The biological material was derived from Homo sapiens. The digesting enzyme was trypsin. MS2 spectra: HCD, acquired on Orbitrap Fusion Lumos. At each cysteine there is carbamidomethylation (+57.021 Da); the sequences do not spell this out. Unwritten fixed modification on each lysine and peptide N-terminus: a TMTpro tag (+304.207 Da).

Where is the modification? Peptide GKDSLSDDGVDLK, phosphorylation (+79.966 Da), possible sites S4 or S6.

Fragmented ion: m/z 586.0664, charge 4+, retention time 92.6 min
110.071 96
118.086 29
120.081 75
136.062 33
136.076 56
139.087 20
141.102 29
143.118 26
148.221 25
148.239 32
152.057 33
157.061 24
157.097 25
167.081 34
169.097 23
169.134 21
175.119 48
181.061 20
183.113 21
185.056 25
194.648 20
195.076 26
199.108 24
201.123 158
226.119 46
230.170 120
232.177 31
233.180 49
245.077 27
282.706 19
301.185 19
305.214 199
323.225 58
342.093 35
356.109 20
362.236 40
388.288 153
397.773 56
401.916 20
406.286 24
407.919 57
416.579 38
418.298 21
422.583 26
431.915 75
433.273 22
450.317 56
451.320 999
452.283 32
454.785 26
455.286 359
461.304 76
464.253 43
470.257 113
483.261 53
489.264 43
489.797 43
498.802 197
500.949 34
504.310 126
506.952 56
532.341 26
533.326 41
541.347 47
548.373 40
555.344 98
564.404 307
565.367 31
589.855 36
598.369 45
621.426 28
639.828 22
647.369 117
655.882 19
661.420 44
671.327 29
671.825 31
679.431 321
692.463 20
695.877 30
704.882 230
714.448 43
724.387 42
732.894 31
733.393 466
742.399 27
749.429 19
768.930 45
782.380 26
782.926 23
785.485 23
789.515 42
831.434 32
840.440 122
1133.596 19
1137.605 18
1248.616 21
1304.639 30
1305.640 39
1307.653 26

The modified residue is S6: GKDSLS[Phospho]DDGVDLK. S6 accounts for b4(2+) at 498.802 and b5(2+) at 555.344, which S4 cannot do.

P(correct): 90%
Alternatives: GKDS[Phospho]LSDDGVDLK (confidence 5%)
Fragment assignments (best match):
* 451.320 = y1
* 564.404 = y2
* 282.706 = y2(2+)
* 679.431 = y3
* 362.236 = b1
* 397.773 = b2(2+)
* 455.286 = b3(2+)
* 498.802 = b4(2+)
* 555.344 = b5(2+)
* 782.380 = b9(2+)
* 661.420 = y3-18
* 489.797 = b4-18(2+)
* 589.855 = b6-98(2+)
* 647.369 = b7-98(2+)
* 704.882 = b8-98(2+)
* 733.393 = b9-98(2+)
* 782.926 = b10-98(2+)
* 840.440 = b11-98(2+)
* 157.097 = int GV
* 183.113 = int SL-18
* 201.123 = int SL
* 305.214 = whole tag